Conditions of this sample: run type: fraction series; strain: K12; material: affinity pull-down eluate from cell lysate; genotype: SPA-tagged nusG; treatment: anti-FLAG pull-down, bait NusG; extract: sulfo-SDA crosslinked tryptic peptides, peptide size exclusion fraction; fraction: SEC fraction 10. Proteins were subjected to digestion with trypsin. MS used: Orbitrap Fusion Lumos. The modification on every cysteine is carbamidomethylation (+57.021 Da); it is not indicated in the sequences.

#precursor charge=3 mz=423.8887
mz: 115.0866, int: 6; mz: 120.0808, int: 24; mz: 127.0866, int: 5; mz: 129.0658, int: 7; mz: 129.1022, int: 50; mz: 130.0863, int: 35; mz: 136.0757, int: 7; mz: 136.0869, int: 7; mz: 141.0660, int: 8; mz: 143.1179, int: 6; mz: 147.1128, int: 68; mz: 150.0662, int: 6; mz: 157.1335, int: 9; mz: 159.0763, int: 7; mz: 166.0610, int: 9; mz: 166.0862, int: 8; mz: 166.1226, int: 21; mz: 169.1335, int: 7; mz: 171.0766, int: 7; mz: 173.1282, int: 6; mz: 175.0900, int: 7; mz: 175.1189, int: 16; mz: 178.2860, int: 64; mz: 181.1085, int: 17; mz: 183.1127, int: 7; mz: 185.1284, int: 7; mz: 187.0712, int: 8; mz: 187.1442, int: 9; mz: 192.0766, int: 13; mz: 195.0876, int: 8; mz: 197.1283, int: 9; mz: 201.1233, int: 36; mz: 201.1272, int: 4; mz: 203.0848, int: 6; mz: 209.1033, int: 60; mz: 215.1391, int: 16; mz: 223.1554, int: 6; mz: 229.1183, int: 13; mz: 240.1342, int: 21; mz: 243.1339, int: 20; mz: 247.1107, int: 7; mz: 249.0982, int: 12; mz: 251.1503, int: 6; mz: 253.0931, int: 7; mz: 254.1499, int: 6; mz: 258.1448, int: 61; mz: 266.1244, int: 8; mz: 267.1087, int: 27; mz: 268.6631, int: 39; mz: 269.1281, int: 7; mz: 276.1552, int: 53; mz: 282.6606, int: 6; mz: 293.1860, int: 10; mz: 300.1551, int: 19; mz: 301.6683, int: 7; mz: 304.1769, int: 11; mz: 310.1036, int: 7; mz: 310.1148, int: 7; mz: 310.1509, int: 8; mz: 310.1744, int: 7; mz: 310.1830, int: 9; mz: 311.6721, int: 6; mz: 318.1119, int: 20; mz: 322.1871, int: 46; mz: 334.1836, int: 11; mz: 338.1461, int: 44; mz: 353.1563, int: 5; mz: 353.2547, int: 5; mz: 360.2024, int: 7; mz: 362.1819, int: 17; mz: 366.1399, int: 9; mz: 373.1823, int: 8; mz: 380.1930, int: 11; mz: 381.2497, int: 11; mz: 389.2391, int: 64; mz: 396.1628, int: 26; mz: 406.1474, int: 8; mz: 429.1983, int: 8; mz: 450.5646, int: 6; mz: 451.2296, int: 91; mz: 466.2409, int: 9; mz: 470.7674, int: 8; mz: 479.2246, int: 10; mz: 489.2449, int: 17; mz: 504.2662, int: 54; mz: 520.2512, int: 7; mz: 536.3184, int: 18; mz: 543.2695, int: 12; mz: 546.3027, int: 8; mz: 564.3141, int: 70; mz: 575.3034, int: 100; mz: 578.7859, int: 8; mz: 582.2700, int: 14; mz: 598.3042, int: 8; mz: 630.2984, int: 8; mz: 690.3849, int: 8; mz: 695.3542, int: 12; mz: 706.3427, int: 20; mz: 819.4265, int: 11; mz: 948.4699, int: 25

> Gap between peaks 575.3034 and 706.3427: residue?
Gap of 131.0393 observed, consistent with residue mass 131.0405 for methionine (M).

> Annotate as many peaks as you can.
129.1022 = y1-H2O; 130.0863 = y1-NH3; 147.1128 = y1; 157.1335 = a2; 159.0763 = int(AD-CO); 175.0900 = int(MA-CO); 181.1085 = int(AH-CO); 185.1284 = b2; 187.0712 = int(AD); 201.1233 = int(DL-CO); 203.0848 = int(MA); 209.1033 = int(AH); 215.1391 = int(EL-CO); 229.1183 = int(DL); 243.1339 = int(EL); 249.0982 = int(HE-H2O); 258.1448 = y2-H2O; 267.1087 = int(HE); 276.1552 = y2; 282.6606 = b5++; 300.1551 = int(ADL); 304.1769 = b3-H2O; 318.1119 = int(MAD); 322.1871 = b3; 338.1461 = int(AHE); 362.1819 = int(HEL-H2O); 380.1930 = int(HEL); 389.2391 = y3; 429.1983 = int(ADLE); 451.2296 = b4; 504.2662 = y4; 536.3184 = a5; 543.2695 = y9++; 546.3027 = b5-H2O; 564.3141 = b5; 575.3034 = y5; 578.7859 = y10++; 695.3542 = b6; 706.3427 = y6; 819.4265 = y7; 948.4699 = y8

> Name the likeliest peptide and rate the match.
IAHELMADLEK [near certain, 99%]

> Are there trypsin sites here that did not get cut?
No site was missed.

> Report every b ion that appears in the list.
b2, b3, b4, b5 and b6.